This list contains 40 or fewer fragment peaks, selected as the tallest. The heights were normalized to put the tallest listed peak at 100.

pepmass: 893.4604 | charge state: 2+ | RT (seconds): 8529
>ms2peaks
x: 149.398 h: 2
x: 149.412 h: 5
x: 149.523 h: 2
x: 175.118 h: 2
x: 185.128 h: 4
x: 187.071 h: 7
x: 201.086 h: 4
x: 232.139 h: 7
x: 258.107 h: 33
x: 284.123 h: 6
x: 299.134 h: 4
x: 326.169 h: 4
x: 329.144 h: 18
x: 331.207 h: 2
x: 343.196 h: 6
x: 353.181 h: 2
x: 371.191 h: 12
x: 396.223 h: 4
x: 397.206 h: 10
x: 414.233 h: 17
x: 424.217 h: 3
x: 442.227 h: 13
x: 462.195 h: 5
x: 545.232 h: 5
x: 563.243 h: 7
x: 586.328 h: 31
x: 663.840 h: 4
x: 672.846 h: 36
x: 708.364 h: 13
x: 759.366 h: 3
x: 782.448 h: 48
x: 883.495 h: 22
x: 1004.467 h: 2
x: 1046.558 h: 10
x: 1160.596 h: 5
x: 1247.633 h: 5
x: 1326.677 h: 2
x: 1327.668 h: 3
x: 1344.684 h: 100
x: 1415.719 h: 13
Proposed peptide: GEALAPSNYTPVPSAVGR
Confidence in the match: 0.99
Alternative assignments: -
Modified residues: none
Chemical formula: C78H124N22O26
Calculated mass: 1784.9057 Da
Mass error: +0.3 ppm
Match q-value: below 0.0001
Order not shown by the fragments: G1-E2, P11-V12, P13-A15
Explained peaks:
| m/z | ion |
|---|---|
| 1344.68 | y(13) |
| 782.45 | y(8) |
| 672.85 | y(13)²⁺ |
| 258.11 | b(3) |
| 586.33 | y(6) |
| 883.50 | y(9) |
| 414.23 | a(5) |
| 1415.72 | y(14) |
| 442.23 | b(5) |
| 708.36 | y(14)²⁺ |
| 371.19 | b(4) |
| 1046.56 | y(10) |
| 563.24 | internal PSNYT |
| 232.14 | y(2) |
| 187.07 | b(2) |
| 343.20 | a(4) |
| 1247.63 | y(12) |
| 1160.60 | y(11) |
| 462.20 | internal PSNY |
| 663.84 | y(13)-H2O²⁺ |
| 299.13 | internal PSN |
| 185.13 | internal AL |
| 201.09 | internal EA |
| 424.22 | b(5)-H2O |
| 1327.67 | y(13)-NH3 |
| 353.18 | b(4)-H2O |
| 1004.47 | b(10) |
| 175.12 | y(1) |
| 1326.68 | y(13)-H2O |
| 331.21 | y(3) |

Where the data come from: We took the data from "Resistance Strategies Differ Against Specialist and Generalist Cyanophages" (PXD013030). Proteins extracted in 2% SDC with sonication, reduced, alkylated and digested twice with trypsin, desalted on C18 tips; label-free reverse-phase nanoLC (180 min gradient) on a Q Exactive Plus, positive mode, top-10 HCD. Conditions of this sample: organism: Synechococcus; treatment: cyanophage infection. The digestion used trypsin. Note that fragmentation was by HCD.